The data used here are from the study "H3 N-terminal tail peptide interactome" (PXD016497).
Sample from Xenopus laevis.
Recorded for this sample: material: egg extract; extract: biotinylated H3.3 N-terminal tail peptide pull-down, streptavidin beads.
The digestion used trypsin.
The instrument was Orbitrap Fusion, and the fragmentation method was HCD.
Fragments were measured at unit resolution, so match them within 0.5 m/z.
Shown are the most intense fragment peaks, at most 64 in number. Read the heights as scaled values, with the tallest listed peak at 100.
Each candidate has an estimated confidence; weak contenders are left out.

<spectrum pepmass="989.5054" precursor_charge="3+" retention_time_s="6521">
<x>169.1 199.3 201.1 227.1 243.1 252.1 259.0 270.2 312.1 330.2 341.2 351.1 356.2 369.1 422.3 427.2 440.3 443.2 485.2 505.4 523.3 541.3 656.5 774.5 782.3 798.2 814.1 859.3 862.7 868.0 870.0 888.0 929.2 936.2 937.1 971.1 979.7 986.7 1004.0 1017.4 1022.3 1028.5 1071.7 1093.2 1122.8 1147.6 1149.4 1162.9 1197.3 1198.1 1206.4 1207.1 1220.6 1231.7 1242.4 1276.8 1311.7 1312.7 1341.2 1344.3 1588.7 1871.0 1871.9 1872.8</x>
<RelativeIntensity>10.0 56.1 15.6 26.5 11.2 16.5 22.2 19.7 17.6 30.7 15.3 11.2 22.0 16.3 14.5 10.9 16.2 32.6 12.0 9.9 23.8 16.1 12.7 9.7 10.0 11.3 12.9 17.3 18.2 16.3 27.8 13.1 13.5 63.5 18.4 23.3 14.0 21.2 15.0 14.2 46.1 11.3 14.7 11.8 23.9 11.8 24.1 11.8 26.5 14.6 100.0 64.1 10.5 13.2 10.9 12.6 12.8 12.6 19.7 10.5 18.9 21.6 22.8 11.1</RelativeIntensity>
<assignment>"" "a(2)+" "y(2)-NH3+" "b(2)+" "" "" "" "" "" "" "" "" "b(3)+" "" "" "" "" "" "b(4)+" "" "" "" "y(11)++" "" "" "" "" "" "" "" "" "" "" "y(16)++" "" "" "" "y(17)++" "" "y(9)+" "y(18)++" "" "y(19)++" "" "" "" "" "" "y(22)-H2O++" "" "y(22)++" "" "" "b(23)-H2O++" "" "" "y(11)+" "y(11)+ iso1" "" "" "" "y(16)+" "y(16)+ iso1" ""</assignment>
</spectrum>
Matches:
* IIEEAPATVATPSVFEYMEQCAVRLAK - very likely, 90%
Mods: none | Elemental formula: C132H212N32O41S2 | Precursor mass error: +0.5 ppm | Share of listed intensity explained: 40% | Cleavages seen: 10 of 26 | Protein's organism: Xenopus laevis | Precursor neutral mass: 2965.494 Da | Order not fixed by the main ion series: P6-T8, P12-E16, Y17-M18, E19-K27